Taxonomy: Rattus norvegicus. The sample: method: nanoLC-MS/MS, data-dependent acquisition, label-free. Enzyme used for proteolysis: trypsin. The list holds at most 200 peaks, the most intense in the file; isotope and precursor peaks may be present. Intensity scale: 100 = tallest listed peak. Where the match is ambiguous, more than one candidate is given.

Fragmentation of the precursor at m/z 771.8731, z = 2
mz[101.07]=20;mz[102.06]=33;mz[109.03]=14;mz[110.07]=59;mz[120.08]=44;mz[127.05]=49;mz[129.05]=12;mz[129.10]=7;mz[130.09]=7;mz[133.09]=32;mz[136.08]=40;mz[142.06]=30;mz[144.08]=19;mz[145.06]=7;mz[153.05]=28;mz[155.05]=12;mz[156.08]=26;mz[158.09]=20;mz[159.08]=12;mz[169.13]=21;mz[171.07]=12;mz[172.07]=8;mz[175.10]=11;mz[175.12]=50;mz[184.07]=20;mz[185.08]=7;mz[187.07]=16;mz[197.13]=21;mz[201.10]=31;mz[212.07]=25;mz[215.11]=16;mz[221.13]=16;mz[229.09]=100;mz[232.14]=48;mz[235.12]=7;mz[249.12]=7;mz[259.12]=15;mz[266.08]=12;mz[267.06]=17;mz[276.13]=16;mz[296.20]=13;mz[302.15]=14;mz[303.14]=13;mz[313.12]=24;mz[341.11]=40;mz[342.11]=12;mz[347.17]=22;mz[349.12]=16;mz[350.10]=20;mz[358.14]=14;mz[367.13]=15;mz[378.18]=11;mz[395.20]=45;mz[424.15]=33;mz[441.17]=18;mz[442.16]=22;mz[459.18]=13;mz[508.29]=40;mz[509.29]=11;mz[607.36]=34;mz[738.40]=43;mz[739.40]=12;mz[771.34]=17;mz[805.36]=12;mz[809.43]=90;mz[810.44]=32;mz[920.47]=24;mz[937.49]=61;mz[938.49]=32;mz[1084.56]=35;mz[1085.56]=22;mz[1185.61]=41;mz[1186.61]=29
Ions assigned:
y(1) +R	175.12
y(2) +G	232.14
y(3) +Y	395.20
y(4) +L	508.29
y(5) +V	607.36
y(6) +M	738.40
y(7) +A	809.43
y(8) +Q	937.49
y(9) +F	1084.56
y(10) +T	1185.61
b(1) +[+57.0215]-N	172.07
b(2) +G	229.09
b(3) +E	358.14
b(4) +T	459.18
y(1)-NH3	158.09
y(2)-NH3	215.11
y(3)-NH3	378.18
y(8)-NH3	920.47
b(2)-NH3	212.07
b(3)-NH3	341.11
b(4)-H2O	441.17
b(4)-NH3	442.16
a(1)	144.08
a(2)	201.10
GE-CO internal	159.08
GE internal	187.07
TF-CO internal	221.13
TF internal	249.12
FQ internal	276.13
AMV internal	302.15
FQA internal	347.17
Q immonium	101.07
E immonium	102.06
F immonium	120.08
Y immonium	136.08
b(3)-NH3 isotope	342.11
y(4) isotope	509.29
y(6) isotope	739.40
y(7) isotope	810.44
y(8) isotope	938.49
y(9) isotope	1085.56
y(10) isotope	1186.61
Suggested sequence: [+57.0215]-NGETFQAMVLYGR 0.75 / another sequence or form 0.25
Neutral mass: 1541.732 Da